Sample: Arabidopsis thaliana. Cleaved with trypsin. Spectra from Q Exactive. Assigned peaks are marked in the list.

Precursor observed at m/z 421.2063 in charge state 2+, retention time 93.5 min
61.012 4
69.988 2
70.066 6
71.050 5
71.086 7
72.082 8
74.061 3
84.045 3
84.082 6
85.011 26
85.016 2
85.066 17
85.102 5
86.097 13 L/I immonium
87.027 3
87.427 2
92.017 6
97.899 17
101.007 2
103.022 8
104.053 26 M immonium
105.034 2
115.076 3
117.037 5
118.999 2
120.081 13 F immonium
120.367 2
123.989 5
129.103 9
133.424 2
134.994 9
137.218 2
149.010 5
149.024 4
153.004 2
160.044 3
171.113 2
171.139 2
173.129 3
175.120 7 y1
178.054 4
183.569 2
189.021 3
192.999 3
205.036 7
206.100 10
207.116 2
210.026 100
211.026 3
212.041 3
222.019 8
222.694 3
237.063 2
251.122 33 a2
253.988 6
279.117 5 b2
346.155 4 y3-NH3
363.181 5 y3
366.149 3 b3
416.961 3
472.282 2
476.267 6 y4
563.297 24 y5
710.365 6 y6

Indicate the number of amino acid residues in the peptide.
7 residues long.

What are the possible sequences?
MFSLGMR (99%)

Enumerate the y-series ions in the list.
y1, y3, y4, y5 and y6.

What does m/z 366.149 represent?
Assignment for m/z 366.149: b3, i.e. the first 3 residues (MFS), charge 1+.

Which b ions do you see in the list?
b2 and b3.